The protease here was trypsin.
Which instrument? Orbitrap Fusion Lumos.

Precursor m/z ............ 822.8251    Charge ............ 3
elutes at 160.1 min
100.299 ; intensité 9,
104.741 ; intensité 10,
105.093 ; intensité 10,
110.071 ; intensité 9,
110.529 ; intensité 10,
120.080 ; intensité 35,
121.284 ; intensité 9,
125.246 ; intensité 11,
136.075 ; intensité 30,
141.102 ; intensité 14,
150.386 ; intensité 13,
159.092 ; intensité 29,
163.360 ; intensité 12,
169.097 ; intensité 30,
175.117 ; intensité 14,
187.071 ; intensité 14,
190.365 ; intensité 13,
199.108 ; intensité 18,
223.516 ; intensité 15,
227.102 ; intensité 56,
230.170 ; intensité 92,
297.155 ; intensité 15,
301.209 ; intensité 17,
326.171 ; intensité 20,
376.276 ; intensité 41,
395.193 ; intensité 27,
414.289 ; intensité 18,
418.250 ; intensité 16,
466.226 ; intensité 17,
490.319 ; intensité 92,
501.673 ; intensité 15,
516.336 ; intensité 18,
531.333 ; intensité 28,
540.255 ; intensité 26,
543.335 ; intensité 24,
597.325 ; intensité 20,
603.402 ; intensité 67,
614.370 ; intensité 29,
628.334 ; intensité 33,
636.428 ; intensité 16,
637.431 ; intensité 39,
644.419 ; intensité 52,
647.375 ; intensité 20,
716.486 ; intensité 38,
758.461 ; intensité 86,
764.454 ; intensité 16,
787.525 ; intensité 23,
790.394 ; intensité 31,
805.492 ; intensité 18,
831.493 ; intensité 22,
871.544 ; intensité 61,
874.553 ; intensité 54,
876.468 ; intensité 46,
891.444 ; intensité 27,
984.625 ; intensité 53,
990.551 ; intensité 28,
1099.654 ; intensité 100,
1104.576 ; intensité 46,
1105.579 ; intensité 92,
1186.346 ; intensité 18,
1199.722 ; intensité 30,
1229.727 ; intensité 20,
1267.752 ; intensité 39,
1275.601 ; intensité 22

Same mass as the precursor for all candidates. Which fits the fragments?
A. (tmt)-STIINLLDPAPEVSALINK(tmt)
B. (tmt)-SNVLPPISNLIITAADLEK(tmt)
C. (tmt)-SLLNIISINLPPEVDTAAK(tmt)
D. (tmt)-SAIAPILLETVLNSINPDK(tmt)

Which one? A, (tmt)-STIINLLDPAPEVSALINK(tmt).

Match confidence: 0.99
Fragment annotation: 376.276 [y1], 490.319 [y2], 603.402 [y3], 716.486 [y4], 787.525 [y5], 874.553 [y6], 1199.722 [y9], 418.250 [b2], 531.333 [b3], 644.419 [b4], 758.461 [b5], 871.544 [b6], 984.625 [b7], 1099.654 [b8], 1267.752 [b10], 326.171 [internal-LDP], 395.193 [internal-PAPE], 597.325 [internal-PEVSAL], 230.170 [tag ion]